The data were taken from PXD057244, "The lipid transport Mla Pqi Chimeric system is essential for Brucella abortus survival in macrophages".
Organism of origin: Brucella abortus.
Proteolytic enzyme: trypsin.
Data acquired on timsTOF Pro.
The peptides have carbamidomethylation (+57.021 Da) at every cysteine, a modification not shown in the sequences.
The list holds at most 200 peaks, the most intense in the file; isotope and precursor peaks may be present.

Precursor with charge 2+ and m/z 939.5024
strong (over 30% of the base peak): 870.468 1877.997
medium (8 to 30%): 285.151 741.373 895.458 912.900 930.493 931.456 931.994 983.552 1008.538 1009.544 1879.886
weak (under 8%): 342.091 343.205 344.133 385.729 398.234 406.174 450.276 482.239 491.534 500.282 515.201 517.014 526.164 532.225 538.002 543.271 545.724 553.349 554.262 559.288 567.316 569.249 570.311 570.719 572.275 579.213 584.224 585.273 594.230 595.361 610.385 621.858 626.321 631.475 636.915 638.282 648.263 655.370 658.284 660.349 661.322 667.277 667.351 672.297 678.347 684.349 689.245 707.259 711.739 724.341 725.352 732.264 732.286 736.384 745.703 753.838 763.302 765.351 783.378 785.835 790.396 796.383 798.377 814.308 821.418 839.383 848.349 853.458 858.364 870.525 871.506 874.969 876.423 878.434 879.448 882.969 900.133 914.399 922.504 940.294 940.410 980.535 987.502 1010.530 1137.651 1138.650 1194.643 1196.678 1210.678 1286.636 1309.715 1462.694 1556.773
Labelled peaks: 567.316 internal PIENI | 570.311 b5 | 684.349 b6 | 724.341 b7-NH3 | 741.373 b7 | 821.418 b8-NH3 | 853.458 y7-NH3 | 870.468 y7 | 878.434 b9-NH3 | 882.969 y16^2+ | 895.458 b9 | 930.493 prec-H2O^2+ | 980.535 a10 | 983.552 y8 | 1008.538 b10 | 1009.544 b10 isotope | 1194.643 y11 | 1877.997 prec
Sequences that fit:
- ILVEDNGPGIPIENIER (90%)
Theoretical neutral mass: 1876.9894 Da; Precursor error: +0.4 ppm; Cleavages seen: 6 of 16; Source protein: histidine kinase (bvrS, Q57AG8); Location: 521-537; Precursor neutral mass: 1876.990 Da; Residues whose order the peaks leave open: L2-D5, P8-G9, P11-R17